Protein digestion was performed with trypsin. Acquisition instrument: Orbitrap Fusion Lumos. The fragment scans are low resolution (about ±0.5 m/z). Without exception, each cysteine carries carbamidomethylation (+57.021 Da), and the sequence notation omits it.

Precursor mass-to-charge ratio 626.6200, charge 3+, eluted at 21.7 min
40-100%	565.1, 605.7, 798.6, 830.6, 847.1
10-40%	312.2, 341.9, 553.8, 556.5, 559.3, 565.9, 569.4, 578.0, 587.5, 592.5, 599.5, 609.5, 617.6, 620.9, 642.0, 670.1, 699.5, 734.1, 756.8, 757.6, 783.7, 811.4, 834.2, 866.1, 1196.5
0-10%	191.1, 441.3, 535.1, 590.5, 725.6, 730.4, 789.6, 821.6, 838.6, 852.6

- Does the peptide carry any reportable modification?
  Yes. Reportable: oxidation on M3.

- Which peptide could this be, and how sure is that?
  FAM(+15.99)DDREGEEIKEHR (0.99)

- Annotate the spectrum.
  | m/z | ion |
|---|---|
| 830.6 | y13(2+) |
| 866.1 | y14(2+) |
| 620.9 | precursor-H2O(3+) |
| 699.5 | y11(2+) |
| 569.4 | y4 |
| 1196.5 | b10 |
| 756.8 | y12(2+) |
| 783.7 | b13(2+) |
| 642.0 | y10(2+) |
| 312.2 | y2 |
| 811.4 | y6 |
| 341.9 | y5(2+) |
| 852.6 | b14(2+) |
| 821.6 | y13-H2O(2+) |
| 441.3 | y3 or b7(2+) |
| 191.1 | a2 |

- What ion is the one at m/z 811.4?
  What appears at m/z 811.4 is y6, namely the last 6 residues (EIKEHR), charge 1+.